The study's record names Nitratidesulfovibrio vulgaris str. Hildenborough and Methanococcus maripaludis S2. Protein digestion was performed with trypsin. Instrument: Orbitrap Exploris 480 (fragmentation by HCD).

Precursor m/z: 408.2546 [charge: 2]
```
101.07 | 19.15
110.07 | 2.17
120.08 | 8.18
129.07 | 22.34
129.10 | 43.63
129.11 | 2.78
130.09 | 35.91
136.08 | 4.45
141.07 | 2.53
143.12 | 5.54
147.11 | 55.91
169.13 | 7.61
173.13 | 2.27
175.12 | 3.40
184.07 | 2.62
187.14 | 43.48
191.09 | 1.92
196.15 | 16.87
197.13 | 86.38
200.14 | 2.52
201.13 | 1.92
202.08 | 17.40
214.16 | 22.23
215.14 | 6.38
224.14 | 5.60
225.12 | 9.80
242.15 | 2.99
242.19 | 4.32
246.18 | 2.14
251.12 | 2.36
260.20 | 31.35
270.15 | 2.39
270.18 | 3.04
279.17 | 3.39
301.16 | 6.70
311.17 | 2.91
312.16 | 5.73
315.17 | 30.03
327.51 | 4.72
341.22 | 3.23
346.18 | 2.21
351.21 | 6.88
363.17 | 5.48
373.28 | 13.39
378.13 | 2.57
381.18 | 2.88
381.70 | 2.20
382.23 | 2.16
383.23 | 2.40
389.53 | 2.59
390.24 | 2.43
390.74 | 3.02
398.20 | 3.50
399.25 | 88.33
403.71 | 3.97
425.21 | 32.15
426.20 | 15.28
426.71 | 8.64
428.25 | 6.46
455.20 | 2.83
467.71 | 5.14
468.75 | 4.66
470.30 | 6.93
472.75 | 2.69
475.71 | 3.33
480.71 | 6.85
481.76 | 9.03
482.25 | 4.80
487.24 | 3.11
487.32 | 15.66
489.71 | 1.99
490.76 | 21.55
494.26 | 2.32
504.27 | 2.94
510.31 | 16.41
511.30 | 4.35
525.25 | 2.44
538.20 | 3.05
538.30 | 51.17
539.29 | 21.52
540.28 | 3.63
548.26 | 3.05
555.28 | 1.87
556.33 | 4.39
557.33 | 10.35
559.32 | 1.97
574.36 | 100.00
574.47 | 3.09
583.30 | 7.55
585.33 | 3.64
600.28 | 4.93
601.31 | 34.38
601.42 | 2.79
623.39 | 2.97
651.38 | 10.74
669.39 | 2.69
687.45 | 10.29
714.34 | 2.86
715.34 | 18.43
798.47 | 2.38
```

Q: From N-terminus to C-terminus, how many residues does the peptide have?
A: Its length is 7 residues.

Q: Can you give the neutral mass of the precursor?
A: The m/z less the proton mass (1.00728), all multiplied by 2, is 814.495 Da.

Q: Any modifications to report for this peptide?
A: No, nothing to report.

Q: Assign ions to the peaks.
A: 147.11 is y1; 260.20 is y2; 373.28 is y3; 487.32 is y4; 574.36 is y5; 687.45 is y6; 242.15 is b2; 669.39 is b6; 129.10 is y1-H2O; 130.09 is y1-NH3; 242.19 is y2-H2O; 470.30 is y4-NH3; 557.33 is y5-NH3; 279.17 is y5-NH3^2+; 224.14 is b2-H2O; 225.12 is b2-NH3; 311.17 is b3-H2O; 312.16 is b3-NH3; 425.21 is b4-H2O; 426.20 is b4-NH3; 538.30 is b5-H2O; 539.29 is b5-NH3; 651.38 is b6-H2O; 101.07 is a1; 214.16 is a2; 399.25 is prec-H2O^2+; 173.13 is int. LS-CO; 184.07 is int. SN-H2O; 201.13 is int. LS; 202.08 is int. SN; 315.17 is int. LSN; 341.22 is int. NII; 428.25 is int. LSNI

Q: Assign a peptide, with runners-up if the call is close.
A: QLSNIIK
Assignment confidence: 98%
Lower-ranked matches: none

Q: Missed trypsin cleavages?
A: Zero.